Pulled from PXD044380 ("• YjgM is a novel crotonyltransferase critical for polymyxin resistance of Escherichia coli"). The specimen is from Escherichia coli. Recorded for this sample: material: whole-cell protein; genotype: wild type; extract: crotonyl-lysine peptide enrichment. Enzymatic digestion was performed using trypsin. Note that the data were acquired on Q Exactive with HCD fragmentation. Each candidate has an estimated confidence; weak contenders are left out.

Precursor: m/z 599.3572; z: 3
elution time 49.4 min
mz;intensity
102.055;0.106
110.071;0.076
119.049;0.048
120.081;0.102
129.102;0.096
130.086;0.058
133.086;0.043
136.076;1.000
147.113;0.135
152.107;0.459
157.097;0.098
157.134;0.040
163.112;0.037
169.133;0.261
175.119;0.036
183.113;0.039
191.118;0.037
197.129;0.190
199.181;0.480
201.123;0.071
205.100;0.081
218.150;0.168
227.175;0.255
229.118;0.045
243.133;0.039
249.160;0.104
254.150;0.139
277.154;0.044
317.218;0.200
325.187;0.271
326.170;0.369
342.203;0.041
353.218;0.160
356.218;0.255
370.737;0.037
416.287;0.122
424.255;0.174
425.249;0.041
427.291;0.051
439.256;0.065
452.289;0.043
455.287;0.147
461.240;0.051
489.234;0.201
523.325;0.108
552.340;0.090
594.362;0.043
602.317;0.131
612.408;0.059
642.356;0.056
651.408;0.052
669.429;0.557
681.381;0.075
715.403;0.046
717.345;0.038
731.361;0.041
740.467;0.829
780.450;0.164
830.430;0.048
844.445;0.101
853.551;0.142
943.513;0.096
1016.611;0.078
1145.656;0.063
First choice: LIEVPVEYIAGK[Crotonyl]VVAK
Estimated confidence: confident
PTMs: crotonylation on K12 | Molecular formula: C86H142N18O23 | Intensity explained: 81% | Bond coverage: 14 of 15 | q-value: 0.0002 | From protein: DNA-directed RNA polymerase subunit beta (rpoB, P0A8V4) | Order not fixed by the main ion series: none
Assigned peaks: 136.076 -> imm(Y), 740.467 -> y7, 669.429 -> y6, 199.181 -> a2, 326.170 -> EVP internal, 325.187 -> AGK[Crotonyl] internal, 169.133 -> VP-CO internal, 227.175 -> b2, 356.218 -> b3, 489.234 -> PVEY internal, 317.218 -> y3, 197.129 -> VP internal, 424.255 -> AGK[Crotonyl]V internal, 218.150 -> y2, 780.450 -> b7, 353.218 -> GK[Crotonyl]V internal, 455.287 -> b4, 853.551 -> y8, 254.150 -> GK[Crotonyl] internal, 147.113 -> y1, 602.317 -> PVEYI internal, 416.287 -> y4, 102.055 -> imm(E), 249.160 -> YI-CO internal, 129.102 -> y1-H2O, 943.513 -> b8, 552.340 -> b5, 1016.611 -> y9, 201.123 -> y2-NH3, 439.256 -> IEVP internal, 1145.656 -> y10, 612.408 -> y5, 130.086 -> y1-NH3, 651.408 -> b6, 427.291 -> a4, 229.118 -> EV internal, 277.154 -> YI internal, 452.289 -> GK[Crotonyl]VV internal, 342.203 -> IEV internal, 243.133 -> IE internal, 370.737 -> y7^2